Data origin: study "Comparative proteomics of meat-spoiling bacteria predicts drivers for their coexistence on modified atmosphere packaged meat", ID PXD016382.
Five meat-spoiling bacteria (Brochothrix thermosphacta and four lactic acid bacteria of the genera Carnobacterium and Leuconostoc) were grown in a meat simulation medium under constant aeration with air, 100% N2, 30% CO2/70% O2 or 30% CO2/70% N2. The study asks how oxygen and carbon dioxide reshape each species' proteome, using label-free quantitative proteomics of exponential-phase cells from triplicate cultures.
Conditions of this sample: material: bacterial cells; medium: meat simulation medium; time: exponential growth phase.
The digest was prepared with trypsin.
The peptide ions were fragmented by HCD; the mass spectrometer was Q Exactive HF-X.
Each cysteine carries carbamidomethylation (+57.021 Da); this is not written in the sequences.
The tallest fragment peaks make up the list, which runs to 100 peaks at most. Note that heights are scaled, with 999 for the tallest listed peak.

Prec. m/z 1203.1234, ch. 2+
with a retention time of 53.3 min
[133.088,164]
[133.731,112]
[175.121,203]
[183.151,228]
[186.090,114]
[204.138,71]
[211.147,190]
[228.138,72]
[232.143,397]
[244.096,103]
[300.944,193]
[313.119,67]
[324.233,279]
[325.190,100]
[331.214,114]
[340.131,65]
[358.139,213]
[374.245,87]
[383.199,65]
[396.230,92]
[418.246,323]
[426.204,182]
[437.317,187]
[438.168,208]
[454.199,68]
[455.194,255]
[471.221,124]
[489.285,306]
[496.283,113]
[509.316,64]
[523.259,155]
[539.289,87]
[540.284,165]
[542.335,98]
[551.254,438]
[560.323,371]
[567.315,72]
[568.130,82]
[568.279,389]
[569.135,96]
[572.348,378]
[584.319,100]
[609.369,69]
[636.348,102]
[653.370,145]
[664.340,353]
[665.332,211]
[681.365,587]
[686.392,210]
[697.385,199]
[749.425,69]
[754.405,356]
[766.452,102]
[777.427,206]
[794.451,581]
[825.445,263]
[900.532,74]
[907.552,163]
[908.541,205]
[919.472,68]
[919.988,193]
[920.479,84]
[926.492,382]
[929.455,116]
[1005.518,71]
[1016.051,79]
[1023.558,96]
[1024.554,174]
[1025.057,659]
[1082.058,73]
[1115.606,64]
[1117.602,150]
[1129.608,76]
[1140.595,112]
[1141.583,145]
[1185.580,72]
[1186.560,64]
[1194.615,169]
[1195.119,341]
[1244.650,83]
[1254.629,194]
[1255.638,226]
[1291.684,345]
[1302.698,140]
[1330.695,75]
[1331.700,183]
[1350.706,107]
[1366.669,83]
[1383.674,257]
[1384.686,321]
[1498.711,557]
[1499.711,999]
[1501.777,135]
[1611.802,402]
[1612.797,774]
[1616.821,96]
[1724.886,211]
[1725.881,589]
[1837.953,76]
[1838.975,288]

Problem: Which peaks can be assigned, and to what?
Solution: y1 at 175.12; y2 at 232.14; y3 at 331.21; y4 at 418.25; y5 at 489.29; y6 at 560.32; y7 at 697.39; y8 at 754.41; y9 at 825.45; y10 at 926.49; y12 at 1140.60; y13 at 1254.63; y14 at 1383.67; y15 at 1498.71; y16 at 1611.80; y17 at 1724.89; y18 at 1837.95; y20^2+ at 1024.55; b3 at 244.10; b4 at 358.14; b5 at 455.19; b6 at 568.28; b7 at 681.37; b8 at 794.45; y14-NH3 at 1366.67; y20-NH3^2+ at 1016.05; b4-H2O at 340.13; b5-NH3 at 438.17; b6-NH3 at 551.25; b7-NH3 at 664.34; b8-NH3 at 777.43; a6 at 540.28; a7 at 653.37; a8 at 766.45; precursor-NH3^2+ at 1194.62; internal PI-CO at 183.15; internal AN at 186.09; internal PI at 211.15; internal PIL at 324.23; internal NPI at 325.19; internal ANPI at 396.23; internal PILL at 437.32; precursor-NH3^2+ isotope at 1195.12; y13 isotope at 1255.64; y14 isotope at 1384.69; y15 isotope at 1499.71; y16 isotope at 1612.80

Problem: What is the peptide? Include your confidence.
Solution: GDANPILLIDENDVTAGHAASVGR
Estimated confidence: good, 95%
Likely also present: LNYGCALDGISNTQTINPTGLGK/2 at m/z 1204.12, with y2 at 204.14; b2 at 228.14; y4 at 374.25; y6 at 572.35; y7 at 686.39; y9 at 900.53